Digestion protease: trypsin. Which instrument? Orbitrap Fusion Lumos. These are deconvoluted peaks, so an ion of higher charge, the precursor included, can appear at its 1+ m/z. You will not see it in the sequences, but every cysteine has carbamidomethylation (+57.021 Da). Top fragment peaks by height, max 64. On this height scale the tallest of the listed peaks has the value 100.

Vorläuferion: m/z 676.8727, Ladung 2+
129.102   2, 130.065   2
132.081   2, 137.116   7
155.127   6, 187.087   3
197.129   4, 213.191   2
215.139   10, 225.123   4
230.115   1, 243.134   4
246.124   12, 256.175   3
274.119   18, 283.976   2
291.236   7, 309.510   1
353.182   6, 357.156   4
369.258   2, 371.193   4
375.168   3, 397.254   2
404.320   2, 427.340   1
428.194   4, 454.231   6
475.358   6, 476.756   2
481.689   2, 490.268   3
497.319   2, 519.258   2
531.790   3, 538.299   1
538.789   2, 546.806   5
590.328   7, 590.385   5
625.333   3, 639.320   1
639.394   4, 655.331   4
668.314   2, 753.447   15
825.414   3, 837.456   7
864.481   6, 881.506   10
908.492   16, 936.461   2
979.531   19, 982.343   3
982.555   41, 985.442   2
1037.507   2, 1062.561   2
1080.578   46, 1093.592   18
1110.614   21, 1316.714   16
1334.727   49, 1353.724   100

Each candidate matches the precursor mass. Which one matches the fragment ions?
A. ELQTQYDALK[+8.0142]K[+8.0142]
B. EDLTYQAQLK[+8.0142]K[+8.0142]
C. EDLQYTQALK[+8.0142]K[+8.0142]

A - ELQTQYDALK[+8.0142]K[+8.0142]. b and y ions matched to peaks: 11 for A, 3 for B and 4 for C.

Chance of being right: 0.99
Fragment matches:
m/z 155.13: y(1)
m/z 291.24: y(2)
m/z 404.32: y(3)
m/z 475.36: y(4)
m/z 590.39: y(5)
m/z 753.45: y(6)
m/z 881.51: y(7)
m/z 982.56: y(8)
m/z 1110.61: y(9)
m/z 243.13: b(2)
m/z 371.19: b(3)
m/z 137.12: y(1)-18
m/z 864.48: y(7)-17
m/z 1093.59: y(9)-17
m/z 546.81: y(9)-18^2
m/z 225.12: b(2)-18
m/z 353.18: b(3)-18
m/z 454.23: b(4)-18
m/z 215.14: a(2)